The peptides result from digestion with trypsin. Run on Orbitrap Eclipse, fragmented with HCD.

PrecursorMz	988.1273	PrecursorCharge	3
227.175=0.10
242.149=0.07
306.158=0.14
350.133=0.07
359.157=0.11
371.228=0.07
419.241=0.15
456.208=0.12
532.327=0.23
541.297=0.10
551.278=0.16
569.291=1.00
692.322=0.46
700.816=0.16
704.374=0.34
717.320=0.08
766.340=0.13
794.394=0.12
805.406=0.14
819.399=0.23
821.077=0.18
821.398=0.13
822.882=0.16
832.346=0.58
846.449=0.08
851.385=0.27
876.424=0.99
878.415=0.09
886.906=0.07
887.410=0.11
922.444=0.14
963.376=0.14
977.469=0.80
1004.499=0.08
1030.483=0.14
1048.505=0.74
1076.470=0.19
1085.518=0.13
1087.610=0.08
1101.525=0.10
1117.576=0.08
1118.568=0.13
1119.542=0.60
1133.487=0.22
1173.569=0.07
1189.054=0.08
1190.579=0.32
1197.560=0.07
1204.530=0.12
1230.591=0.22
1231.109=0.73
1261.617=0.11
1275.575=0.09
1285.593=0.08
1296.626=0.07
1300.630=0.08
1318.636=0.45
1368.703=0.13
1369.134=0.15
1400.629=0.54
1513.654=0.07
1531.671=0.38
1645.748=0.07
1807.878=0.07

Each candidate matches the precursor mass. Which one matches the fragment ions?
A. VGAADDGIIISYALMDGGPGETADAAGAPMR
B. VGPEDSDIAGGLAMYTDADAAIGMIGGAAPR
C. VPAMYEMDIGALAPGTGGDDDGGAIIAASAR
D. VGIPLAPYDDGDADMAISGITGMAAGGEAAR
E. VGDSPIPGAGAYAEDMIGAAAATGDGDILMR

E, sequence VGDSPIPGAGAYAEDMIGAAAATGDGDILMR. Matched b and y ions per candidate: 1 for A, 0 for B, 0 for C, 1 for D and 21 for E.

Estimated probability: 0.99
Annotation: b6 569.291; y8 876.424; y9 977.469; y10 1048.505; y11 1119.542; b15 1400.629; y14 1318.636; b16 1531.671; y6 704.374; y12 1190.579; y7 819.399; y4 532.327; b6-H2O 551.278; y3 419.241; y2 306.158; b12 1085.518; b5 456.208; b9 794.394; b4 359.157; y13 1261.617; int. IL 227.175; a6 541.297; y11-H2O 1101.525; y14-H2O 1300.630; b14 1285.593; int. IGA 242.149; y25++ 1197.560; b16-H2O 1513.654